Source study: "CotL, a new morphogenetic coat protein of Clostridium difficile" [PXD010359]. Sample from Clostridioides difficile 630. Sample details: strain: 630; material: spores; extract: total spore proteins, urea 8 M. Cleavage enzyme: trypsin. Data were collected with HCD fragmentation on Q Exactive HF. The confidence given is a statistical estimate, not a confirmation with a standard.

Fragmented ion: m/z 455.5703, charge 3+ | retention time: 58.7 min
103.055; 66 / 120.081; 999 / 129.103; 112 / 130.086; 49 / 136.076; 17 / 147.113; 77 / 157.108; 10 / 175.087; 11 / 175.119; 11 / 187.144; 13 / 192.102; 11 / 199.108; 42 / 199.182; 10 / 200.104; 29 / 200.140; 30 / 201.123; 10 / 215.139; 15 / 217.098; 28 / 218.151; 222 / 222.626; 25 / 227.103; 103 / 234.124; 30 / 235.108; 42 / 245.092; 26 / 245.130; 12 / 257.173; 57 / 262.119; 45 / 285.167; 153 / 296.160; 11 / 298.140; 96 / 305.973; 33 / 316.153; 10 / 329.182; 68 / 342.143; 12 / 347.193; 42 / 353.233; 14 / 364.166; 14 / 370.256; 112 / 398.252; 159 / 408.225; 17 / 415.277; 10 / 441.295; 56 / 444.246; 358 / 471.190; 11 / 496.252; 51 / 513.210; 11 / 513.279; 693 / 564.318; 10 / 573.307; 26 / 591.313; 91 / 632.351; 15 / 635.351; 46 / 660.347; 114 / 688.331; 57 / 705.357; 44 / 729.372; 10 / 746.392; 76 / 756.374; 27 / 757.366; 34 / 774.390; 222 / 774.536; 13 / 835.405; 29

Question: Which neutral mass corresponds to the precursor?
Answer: With 1.00728 as the proton mass, (m/z − 1.00728) × 3 = 1363.689 Da.

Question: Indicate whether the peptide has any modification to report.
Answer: No, none to report.

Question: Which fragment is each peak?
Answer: 120.081 -> imm. F | 513.279 -> b5 | 444.246 -> y4 | 218.151 -> y2 | 774.390 -> b7 | 398.252 -> b4 | 285.167 -> b3 | 660.347 -> b6 | 370.256 -> a4 | 129.103 -> y1-18 | 227.103 -> int(PE) | 298.140 -> int(PEA) | 591.313 -> y5 | 147.113 -> y1 | 746.392 -> a7 | 329.182 -> y3-18 | 688.331 -> y6-17 | 257.173 -> a3 | 496.252 -> b5-17 | 130.086 -> y1-17 | 262.119 -> int(FN) | 705.357 -> y6 | 199.108 -> int(PE-28) | 347.193 -> y3 | 757.366 -> b7-17 | 234.124 -> int(FN-28) | 200.140 -> y2-18 | 835.405 -> y7-17 | 756.374 -> b7-18 | 573.307 -> y5-18 | 222.626 -> y4(2+) | 632.351 -> a6 | 245.130 -> int(FP) | 296.160 -> y5(2+) | 201.123 -> y2-17

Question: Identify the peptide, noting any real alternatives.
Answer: RGAIDFNFPEAK (very high)

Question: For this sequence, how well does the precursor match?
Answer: The calculated m/z comes out at 455.5701, for an error of +0.5 ppm.

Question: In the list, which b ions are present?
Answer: b3, b4, b5, b6 and b7.

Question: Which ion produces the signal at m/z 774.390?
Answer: The ion at m/z 774.390 is b7, corresponding to the first 7 residues (RGAIDFN), charge 1+.

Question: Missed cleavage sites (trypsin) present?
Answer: missed=1; after R1.